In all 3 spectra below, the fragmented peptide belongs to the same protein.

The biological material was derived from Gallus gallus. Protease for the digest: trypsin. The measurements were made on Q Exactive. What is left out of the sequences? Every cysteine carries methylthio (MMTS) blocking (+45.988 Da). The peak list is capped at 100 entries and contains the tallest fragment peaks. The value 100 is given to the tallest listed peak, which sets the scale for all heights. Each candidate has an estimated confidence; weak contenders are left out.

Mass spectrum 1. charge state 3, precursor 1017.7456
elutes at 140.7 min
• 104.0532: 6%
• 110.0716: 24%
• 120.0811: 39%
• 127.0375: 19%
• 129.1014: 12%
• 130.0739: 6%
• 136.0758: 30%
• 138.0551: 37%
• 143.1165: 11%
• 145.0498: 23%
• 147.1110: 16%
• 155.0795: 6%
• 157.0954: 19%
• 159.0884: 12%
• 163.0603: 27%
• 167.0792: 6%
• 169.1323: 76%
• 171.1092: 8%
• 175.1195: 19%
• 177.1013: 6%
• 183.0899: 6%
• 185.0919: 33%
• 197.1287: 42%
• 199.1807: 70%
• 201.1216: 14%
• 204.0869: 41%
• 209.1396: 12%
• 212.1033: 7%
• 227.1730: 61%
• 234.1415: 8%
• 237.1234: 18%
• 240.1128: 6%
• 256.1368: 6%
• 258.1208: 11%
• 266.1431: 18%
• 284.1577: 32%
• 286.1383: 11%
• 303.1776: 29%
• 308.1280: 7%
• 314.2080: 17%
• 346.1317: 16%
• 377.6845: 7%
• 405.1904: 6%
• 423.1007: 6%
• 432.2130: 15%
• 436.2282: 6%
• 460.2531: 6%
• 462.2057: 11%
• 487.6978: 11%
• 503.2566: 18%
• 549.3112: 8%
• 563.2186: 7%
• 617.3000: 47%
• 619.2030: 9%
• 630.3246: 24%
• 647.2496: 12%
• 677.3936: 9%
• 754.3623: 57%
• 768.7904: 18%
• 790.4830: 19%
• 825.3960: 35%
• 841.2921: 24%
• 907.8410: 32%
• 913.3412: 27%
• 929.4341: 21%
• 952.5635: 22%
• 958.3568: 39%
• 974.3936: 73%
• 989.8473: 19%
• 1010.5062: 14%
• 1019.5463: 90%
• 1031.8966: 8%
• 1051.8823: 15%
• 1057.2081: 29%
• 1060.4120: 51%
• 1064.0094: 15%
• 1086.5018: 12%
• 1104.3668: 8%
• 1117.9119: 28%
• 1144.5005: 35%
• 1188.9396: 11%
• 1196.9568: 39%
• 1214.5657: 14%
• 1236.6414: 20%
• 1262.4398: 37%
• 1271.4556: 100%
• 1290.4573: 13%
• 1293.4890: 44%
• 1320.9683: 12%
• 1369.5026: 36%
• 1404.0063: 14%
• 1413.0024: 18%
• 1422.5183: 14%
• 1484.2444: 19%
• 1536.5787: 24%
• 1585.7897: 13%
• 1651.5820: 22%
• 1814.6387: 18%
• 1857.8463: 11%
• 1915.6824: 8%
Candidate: ILSPVCGTDGFTYDNECGICAHNAEQR 99%
Labelled peaks:
110.0716  immonium H
120.0811  immonium F
136.0758  immonium Y
157.0954  int(SP-CO)
169.1323  int(PV-CO)
175.1195  y_1
185.0919  int(SP)
197.1287  int(PV)
199.1807  a_2
201.1216  int(LS)
227.1730  b_2
284.1577  int(SPV)
303.1776  y_2
314.2080  b_3
377.6845  y_6^2
423.1007  int(CGTD)
432.2130  y_3
487.6978  y_8^2
503.2566  y_4
617.3000  y_5
647.2496  y_11^2
754.3623  y_6
768.7904  y_13^2
825.3960  y_7
907.8410  y_15^2
913.3412  y_24^3
958.3568  y_16^2
974.3936  y_8
1031.8966  y_17^2
1051.8823  y_18-NH3^2
1060.4120  y_18^2
1117.9119  y_19^2
1144.5005  y_10
1196.9568  y_21^2
1262.4398  y_22-H2O^2
1271.4556  y_22^2
1293.4890  y_11
1320.9683  y_23^2
1369.5026  y_24^2
1404.0063  y_25-H2O^2
1422.5183  y_12
1536.5787  y_13
1651.5820  y_14
1814.6387  y_15
1915.6824  y_16

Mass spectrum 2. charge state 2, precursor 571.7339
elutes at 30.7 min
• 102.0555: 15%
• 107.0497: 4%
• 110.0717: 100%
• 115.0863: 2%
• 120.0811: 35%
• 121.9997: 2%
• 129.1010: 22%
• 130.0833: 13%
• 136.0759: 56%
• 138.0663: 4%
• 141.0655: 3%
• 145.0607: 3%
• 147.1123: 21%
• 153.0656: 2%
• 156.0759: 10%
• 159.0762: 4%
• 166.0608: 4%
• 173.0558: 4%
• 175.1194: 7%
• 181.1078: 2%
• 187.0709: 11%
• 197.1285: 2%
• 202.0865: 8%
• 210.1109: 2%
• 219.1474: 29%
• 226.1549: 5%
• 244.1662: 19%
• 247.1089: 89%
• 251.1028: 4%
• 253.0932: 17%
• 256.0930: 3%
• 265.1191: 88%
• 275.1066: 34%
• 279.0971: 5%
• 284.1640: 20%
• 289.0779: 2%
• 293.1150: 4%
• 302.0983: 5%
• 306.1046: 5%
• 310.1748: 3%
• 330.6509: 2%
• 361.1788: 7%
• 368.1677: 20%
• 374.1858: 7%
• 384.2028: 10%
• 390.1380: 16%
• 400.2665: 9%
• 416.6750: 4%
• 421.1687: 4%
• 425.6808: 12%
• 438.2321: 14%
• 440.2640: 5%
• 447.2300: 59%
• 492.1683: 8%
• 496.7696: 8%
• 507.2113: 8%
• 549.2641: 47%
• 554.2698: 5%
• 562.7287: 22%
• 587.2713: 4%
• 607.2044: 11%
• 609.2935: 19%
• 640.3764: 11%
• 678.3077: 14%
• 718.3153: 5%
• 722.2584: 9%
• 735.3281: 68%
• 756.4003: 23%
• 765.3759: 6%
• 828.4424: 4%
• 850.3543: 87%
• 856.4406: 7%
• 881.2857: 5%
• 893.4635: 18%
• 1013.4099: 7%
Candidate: EYDGECRPK 99%
Labelled peaks:
102.0555  a_1
129.1010  y_1-H2O
136.0759  immonium Y
145.0607  int(DG-CO)
147.1123  y_1
159.0762  int(GE-CO)
173.0558  int(DG)
187.0709  int(GE)
226.1549  y_2-H2O
244.1662  y_2
251.1028  int(YD-CO)
265.1191  a_2
275.1066  b_2-H2O
279.0971  int(YD)
293.1150  b_2
302.0983  int(DGE)
306.1046  int(CR)
330.6509  y_5-H2O^2
368.1677  y_6^2
400.2665  y_3
416.6750  y_7-H2O^2
425.6808  y_7^2
492.1683  int(GECR)
507.2113  y_8^2
549.2641  y_4
562.7287  precursor-H2O^2
678.3077  y_5
735.3281  y_6
850.3543  y_7
881.2857  b_7-H2O
1013.4099  y_8

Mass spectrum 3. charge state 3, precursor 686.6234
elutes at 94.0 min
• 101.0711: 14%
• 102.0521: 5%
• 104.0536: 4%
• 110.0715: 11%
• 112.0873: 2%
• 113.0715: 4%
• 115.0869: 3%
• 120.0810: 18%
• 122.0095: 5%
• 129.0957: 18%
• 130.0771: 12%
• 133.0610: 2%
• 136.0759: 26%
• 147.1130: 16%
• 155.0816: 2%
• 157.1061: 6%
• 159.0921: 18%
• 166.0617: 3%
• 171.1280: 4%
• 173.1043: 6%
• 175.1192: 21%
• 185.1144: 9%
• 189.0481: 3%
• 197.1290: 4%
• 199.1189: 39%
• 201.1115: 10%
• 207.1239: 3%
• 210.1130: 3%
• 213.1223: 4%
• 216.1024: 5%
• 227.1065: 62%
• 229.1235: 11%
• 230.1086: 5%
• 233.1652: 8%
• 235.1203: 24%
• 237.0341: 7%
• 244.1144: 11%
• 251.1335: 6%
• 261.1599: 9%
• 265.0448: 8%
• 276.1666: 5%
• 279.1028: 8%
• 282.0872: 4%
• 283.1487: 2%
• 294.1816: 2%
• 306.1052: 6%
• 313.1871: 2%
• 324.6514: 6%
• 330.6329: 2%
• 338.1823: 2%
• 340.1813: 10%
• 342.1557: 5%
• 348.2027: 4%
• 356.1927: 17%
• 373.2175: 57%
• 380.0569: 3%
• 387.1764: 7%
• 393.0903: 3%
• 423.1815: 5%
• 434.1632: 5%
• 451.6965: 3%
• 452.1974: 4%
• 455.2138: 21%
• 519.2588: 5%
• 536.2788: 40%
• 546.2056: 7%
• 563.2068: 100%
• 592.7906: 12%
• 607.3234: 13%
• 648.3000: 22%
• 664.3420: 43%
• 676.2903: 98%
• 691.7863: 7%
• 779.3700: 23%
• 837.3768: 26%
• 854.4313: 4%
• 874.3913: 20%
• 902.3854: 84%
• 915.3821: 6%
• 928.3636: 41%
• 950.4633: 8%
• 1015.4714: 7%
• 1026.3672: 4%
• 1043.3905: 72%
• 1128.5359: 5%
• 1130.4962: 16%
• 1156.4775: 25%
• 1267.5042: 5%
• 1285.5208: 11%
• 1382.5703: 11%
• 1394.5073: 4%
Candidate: CRQEIPEIDCDQYPTR 99%
Labelled peaks:
101.0711  immonium Q
112.0873  immonium R-NH3
122.0095  a_1
136.0759  immonium Y
175.1192  y_1
276.1666  y_2
306.1052  b_2
356.1927  y_3-NH3
373.2175  y_3
380.0569  int(DCD)
387.1764  b_6^2
393.0903  int(CDQ)
434.1632  b_3
451.6965  b_7^2
452.1974  b_7^2 isotope
455.2138  int(PEID)
519.2588  y_4-NH3
536.2788  y_4
563.2068  b_4
648.3000  a_5
664.3420  y_5
676.2903  b_5
691.7863  y_11^2
779.3700  y_6
874.3913  a_7
902.3854  b_7
928.3636  y_7
1015.4714  b_8
1026.3672  y_8-NH3
1043.3905  y_8
1130.4962  b_9
1156.4775  y_9
1267.5042  y_10-H2O
1285.5208  y_10
1382.5703  y_11
1394.5073  b_11

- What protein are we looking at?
  Ovoinhibitor (SPINK5, P10184).

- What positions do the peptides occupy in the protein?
  EYDGECRPK (125-133), ILSPVCGTDGFTYDNECGICAHNAEQR (224-250), CRQEIPEIDCDQYPTR (261-276).

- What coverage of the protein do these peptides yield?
  52 of 517 residues; coverage 10%.